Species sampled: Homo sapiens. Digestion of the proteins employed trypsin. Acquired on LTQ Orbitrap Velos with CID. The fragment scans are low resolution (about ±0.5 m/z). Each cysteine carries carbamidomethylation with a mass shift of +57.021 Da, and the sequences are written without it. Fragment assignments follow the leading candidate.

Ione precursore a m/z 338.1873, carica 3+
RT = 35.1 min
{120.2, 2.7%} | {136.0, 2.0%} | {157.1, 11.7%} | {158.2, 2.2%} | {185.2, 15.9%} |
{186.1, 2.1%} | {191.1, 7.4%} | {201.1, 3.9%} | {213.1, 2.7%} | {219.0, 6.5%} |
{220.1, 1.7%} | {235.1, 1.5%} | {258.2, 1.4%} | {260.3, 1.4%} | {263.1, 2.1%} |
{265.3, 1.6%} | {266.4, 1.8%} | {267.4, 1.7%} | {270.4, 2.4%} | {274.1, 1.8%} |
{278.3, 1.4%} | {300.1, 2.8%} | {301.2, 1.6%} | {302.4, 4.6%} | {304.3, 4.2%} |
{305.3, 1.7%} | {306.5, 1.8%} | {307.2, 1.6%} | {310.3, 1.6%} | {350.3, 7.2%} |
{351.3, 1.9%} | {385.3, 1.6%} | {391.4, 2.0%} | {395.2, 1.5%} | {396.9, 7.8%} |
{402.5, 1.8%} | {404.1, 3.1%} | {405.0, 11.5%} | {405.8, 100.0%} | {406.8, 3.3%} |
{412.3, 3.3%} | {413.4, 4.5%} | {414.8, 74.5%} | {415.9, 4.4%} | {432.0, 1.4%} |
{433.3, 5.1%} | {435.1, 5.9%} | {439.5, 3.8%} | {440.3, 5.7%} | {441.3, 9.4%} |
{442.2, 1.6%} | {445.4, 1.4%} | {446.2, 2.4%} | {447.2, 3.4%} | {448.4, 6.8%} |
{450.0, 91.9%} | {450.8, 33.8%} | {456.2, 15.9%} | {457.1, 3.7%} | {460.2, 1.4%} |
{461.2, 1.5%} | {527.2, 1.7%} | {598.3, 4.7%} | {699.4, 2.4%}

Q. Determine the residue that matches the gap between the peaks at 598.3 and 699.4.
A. That is a gap of 101.1, so it matches threonine (T) (residue mass 101.0).

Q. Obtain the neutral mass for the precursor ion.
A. Using (m/z − 1.00728) × 3, the mass is 1011.540 Da.

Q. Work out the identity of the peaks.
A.
mz,ion
405.8,b7-H2O 2+ or y6-H2O 2+
450.0,y7 2+
414.8,y6 2+ or b7 2+
185.2,y1 or b2
157.1,a2
441.3,y7-H2O 2+
350.3,y5 2+
598.3,y4
699.4,y5

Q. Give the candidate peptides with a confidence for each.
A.
1. LAETYLHR(+10)	90%